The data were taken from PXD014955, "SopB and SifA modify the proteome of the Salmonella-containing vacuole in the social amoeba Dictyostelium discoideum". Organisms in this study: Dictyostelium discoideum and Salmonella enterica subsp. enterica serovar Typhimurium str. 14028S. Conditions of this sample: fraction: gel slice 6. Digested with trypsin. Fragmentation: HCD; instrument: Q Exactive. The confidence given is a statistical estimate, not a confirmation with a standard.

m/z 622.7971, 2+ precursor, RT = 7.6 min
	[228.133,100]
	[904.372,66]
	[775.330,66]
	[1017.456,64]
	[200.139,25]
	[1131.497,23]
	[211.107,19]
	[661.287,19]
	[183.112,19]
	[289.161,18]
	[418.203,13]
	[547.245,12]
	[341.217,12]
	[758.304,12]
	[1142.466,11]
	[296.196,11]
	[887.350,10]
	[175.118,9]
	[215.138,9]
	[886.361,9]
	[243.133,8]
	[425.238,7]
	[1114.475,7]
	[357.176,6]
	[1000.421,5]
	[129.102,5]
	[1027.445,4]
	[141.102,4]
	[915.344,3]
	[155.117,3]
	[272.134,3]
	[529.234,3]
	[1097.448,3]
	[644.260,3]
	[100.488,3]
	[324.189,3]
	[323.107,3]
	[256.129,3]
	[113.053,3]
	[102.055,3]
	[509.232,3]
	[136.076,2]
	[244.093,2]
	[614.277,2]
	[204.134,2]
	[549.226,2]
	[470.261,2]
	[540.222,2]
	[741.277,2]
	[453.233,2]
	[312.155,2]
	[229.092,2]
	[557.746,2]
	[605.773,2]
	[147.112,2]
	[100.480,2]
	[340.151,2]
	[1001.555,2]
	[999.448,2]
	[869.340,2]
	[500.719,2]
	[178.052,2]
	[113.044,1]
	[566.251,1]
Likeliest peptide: INLENNEENR
Chance of being right: 99%
Molecular formula: C49H81N17O21
Theoretical neutral mass: 1243.5793 Da
From protein: Fructose-bisphosphate aldolase (fba, Q86A67)
Location: 40-49
Organism: Dictyostelium discoideum
Interpreted peaks: 175.118 [y1] | 289.161 [y2] | 418.203 [y3] | 547.245 [y4] | 661.287 [y5] | 775.330 [y6] | 904.372 [y7] | 1017.456 [y8] | 509.232 [y8++] | 1131.497 [y9] | 566.251 [y9++] | 228.133 [b2] | 341.217 [b3] | 470.261 [b4] | 272.134 [y2-NH3] | 529.234 [y4-H2O] | 644.260 [y5-NH3] | 758.304 [y6-NH3] | 886.361 [y7-H2O] | 887.350 [y7-NH3] | 999.448 [y8-H2O] | 1000.421 [y8-NH3] | 500.719 [y8-NH3++] | 1114.475 [y9-NH3] | 211.107 [b2-NH3] | 324.189 [b3-NH3] | 453.233 [b4-NH3] | 200.139 [a2] | 614.277 [precursor-NH3++] | 215.138 [int LE-CO] | 229.092 [int NN] | 243.133 [int LE] | 244.093 [int EN] | 357.176 [int NLE] | 102.055 [immonium E]